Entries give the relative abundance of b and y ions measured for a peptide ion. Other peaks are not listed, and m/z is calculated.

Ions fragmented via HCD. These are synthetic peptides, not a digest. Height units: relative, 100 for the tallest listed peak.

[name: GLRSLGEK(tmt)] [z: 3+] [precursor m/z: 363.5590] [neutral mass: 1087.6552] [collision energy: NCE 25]
  171.113:6 <b2>
  188.642:1 <y1^2+>
  253.163:2 <y2^2+>
  281.674:1 <y3^2+>
  292.679:2 <b6^2+>
  327.214:6 <b3>
  357.201:2 <b7^2+>
  376.276:100 <y1>
  414.246:12 <b4>
  459.782:26 <y6^2+>
  505.318:23 <y2>
  516.324:1 <y7^2+>
  527.330:20 <b5>
  562.340:40 <y3>
  584.352:32 <b6>
$$$$

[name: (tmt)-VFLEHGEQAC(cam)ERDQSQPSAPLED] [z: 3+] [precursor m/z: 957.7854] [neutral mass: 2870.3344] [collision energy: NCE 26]
  263.087:8 <y2>
  329.239:3 <b1>
  376.171:3 <y3>
  428.250:4 <b5^2+>
  456.761:2 <b6^2+>
  473.224:100 <y4>
  521.282:4 <b7^2+>
  544.261:11 <y5>
  585.311:7 <b8^2+>
  589.391:2 <b3>
  620.830:4 <b9^2+>
  700.845:2 <b10^2+>
  718.434:7 <b4>
  728.346:43 <y7>
  765.366:4 <b11^2+>
  855.493:4 <b5>
  900.930:4 <b13^2+>
  964.960:4 <b14^2+>
  1008.476:3 <b15^2+>
  1041.557:2 <b7>
  1072.505:43 <b16^2+>
$$$$

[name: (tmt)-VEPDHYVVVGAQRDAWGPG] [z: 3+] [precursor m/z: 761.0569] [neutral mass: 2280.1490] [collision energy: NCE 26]
  173.092:37 <y2>
  230.114:29 <y3>
  329.239:1 <b1>
  404.214:54 <b5^2+>
  416.193:5 <y4>
  458.281:4 <b2>
  485.745:85 <b6^2+>
  535.279:100 <b7^2+>
  557.275:1 <y11^2+>
  584.814:82 <b8^2+>
  634.348:19 <b9^2+>
  662.859:10 <b10^2+>
  670.361:12 <b4>
  698.377:5 <b11^2+>
  758.358:4 <y7>
  762.406:2 <b12^2+>
  806.405:2 <y15^2+>
  807.420:10 <b5>
  840.457:3 <b13^2+>
  886.417:5 <y8>
  897.970:7 <b14^2+>
  933.489:21 <b15^2+>
  957.454:9 <y9>
  970.483:2 <b6>
  1014.475:37 <y10>
  1026.529:35 <b16^2+>
  1055.039:26 <b17^2+>
  1069.552:1 <b7>
  1113.544:26 <y11>
  1212.612:19 <y12>
  1311.680:10 <y13>
  1474.744:1 <y14>
$$$$

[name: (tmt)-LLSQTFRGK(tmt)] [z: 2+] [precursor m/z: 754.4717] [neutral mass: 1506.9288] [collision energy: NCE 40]
  343.254:100 <b1>
  376.276:68 <y1>
  433.297:56 <y2>
  456.338:44 <b2>
  543.370:14 <b3>
  671.429:28 <b4>
  772.477:19 <b5>
  837.514:10 <y5>
  919.545:15 <b6>
  965.573:15 <y6>
  1052.605:40 <y7>
  1132.668:8 <b8>
  1165.689:41 <y8>
$$$$